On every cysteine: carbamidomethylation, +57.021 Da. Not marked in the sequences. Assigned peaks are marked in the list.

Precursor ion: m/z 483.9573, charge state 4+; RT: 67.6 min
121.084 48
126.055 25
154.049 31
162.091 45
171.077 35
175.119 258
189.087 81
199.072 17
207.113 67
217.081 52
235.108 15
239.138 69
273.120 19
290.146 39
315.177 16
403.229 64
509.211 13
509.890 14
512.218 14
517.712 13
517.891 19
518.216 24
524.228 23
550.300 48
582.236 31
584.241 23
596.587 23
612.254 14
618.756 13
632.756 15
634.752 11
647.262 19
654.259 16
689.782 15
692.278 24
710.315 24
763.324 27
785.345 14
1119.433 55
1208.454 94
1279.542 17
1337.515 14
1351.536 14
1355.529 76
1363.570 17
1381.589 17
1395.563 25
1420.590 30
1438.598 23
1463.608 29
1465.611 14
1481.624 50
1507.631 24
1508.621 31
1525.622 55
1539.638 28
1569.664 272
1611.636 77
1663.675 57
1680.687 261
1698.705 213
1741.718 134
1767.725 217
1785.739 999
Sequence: unknown
Observed mass: 1931.800 Da

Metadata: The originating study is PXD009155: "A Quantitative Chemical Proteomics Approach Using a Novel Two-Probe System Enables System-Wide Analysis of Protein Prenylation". The study's record names Homo sapiens and Mus musculus. Proteins were subjected to digestion with trypsin. Measured on Q Exactive.